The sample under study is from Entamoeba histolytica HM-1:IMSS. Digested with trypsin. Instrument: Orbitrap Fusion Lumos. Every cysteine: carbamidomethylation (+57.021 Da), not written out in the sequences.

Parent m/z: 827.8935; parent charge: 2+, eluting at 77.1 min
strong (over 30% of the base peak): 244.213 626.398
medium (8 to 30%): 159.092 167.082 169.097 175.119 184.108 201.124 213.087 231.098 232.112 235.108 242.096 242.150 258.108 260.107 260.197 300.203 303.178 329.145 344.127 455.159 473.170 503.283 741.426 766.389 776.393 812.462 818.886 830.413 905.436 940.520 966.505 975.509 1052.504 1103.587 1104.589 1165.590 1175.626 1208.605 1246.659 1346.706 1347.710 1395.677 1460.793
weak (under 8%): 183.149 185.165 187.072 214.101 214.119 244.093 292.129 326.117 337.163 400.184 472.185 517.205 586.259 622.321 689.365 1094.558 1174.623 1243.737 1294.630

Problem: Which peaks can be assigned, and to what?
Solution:
imm W	159.09
a(2)	232.11
b(2)-H2O	242.10
b(2)	260.11
y(2)	260.20
b(3)-NH3	344.13
b(4)-H2O	472.19
b(4)-NH3	473.17
y(4)	503.28
int ESWN	517.21
b(5)-NH3	586.26
y(5)	689.37
y(6)	776.39
p-H2O 2+	818.89
y(7)	905.44
y(8)	1052.50
y(9)	1165.59
y(10)	1294.63
y(11)	1395.68

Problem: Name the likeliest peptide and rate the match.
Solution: QMTELFESWNEIK
Conf.: confident

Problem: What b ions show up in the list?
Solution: b2.

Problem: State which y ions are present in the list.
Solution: y2, y4, y5, y6, y7, y8, y9, y10 and y11.

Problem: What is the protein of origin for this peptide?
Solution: BRO1 domain-containing protein (EHI_167710, C4M7Z2), residues 518 to 530.